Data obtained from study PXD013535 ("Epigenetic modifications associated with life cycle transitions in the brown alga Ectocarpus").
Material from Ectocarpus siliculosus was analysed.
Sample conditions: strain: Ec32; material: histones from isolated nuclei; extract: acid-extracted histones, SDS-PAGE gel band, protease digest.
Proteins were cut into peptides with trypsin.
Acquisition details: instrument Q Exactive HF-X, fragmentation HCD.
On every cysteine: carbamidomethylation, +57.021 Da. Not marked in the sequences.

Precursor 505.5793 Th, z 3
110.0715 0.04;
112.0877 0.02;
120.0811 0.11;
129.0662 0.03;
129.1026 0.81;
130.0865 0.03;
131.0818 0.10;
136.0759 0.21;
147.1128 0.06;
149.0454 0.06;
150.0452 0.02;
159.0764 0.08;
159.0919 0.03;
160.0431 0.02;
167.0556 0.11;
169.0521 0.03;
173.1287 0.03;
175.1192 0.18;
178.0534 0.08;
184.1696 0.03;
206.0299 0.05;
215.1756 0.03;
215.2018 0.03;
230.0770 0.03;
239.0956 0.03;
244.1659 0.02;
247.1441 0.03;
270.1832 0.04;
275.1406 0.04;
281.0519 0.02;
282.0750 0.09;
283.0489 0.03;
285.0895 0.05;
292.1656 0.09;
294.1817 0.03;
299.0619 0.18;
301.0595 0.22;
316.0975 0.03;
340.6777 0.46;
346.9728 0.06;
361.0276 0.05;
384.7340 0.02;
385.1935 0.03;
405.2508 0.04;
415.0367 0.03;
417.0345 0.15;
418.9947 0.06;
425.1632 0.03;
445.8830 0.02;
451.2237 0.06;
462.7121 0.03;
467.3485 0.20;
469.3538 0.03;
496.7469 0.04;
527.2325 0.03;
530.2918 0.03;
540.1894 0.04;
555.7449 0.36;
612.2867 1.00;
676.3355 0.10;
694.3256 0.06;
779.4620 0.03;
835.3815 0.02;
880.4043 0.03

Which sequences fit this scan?
  YKLGEEDYRGER, probability 99%

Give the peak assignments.
175.12 = y1 | 340.68 = y5++ | 462.71 = y7++ | 527.23 = y8++ | 555.74 = y9++ | 612.29 = y10++ | 676.34 = y11++ | 451.22 = y11+++ | 292.17 = b2 | 405.25 = b3 | 835.38 = b7 | 275.14 = b2-NH3 | 112.09 = immonium R-NH3 | 136.08 = immonium Y